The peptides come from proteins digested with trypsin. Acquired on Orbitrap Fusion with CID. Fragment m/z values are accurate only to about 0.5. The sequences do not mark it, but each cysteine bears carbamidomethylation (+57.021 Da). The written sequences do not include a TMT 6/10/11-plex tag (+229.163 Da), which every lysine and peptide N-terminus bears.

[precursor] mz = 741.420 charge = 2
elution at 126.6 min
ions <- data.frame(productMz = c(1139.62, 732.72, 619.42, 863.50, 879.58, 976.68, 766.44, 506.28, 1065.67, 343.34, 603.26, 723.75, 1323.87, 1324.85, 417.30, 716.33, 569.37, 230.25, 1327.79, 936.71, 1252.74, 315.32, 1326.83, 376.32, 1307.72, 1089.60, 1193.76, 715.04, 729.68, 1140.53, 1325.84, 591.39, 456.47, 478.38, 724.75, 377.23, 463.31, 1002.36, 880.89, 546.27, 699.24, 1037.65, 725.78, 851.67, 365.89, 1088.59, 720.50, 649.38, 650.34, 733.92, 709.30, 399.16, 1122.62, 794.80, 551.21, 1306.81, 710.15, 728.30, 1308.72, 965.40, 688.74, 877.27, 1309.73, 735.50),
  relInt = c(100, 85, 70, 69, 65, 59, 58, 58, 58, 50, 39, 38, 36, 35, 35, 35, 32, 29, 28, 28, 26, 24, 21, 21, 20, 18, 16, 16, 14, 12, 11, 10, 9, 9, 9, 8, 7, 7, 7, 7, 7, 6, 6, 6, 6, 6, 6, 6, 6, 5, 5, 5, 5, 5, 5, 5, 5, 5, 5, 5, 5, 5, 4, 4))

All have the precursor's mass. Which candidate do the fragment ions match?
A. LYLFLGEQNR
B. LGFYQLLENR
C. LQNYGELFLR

The answer is A. b and y ion matches: 16 for A, 5 for B and 4 for C.

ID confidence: 99%
Peak annotations: 417.30: y3 +QNR; 546.27: y4 +E; 603.26: y5 +G; 716.33: y6 +L; 863.50: y7 +F; 976.68: y8 +L; 1139.62: y9 +Y; 343.34: b1 +L; 506.28: b2 +Y; 619.42: b3 +L; 766.44: b4 +F; 879.58: b5 +L; 936.71: b6 +G; 1065.67: b7 +E; 1193.76: b8 +Q; 1307.72: b9 +N; 399.16: y3-H2O; 1122.62: y9-NH3; 315.32: a1; 478.38: a2; 591.39: a3; 851.67: a5; 1037.65: a7; 732.72: prec-H2O(2+); 1140.53: y9 M+1; 1308.72: b9 M+1